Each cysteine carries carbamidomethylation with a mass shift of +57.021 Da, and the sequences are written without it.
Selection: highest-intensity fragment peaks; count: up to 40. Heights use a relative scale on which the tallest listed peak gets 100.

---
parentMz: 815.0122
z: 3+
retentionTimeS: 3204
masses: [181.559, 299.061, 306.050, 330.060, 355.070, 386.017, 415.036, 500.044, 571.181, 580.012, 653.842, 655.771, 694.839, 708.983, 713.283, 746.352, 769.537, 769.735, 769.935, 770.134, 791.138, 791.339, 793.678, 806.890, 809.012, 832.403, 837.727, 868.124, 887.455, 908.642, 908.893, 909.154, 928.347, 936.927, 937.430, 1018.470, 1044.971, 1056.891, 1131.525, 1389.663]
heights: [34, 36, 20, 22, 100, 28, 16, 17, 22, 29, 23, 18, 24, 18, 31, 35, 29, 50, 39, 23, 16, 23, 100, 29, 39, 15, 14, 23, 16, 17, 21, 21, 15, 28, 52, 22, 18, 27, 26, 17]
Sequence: (ac)-M(ox)EDHPVREEEDGEEDEGALAK (prob. 0.90)
Modifications: acetylation on the N-terminus and oxidation on M1; Formula: C98H151N27O44S; Monoisotopic mass: 2442.0129 Da; Intensity explained: 34%; Bonds covered: 7 of 20; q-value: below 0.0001; Protein: RILP-like protein 2 (Rilpl2, Q99LE1); Position in protein: 1-21; Neutral mass: 2442.015 Da; Order taken from the database: M1-E2, D3-H4, P5-E10, G12-E13, E14-D15, E16-A18, L19-K21
Annotated peaks: prec-CH4SO+++ = 793.678, y17++ 13C = 937.430, prec-H2O+++ = 809.012, b11++ = 713.283, y17++ = 936.927, b18++ = 1056.891, y10+ = 1018.470, b4+ = 571.181, b10++ = 655.771, y19+++ = 708.983, y8+ = 832.403, b15++ = 928.347

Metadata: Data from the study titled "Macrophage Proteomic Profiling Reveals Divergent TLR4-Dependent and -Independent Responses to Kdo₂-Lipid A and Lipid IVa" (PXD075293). Sample source (organism): Mus musculus. Enzyme used for proteolysis: trypsin. Instrument: LTQ Orbitrap Elite, HCD.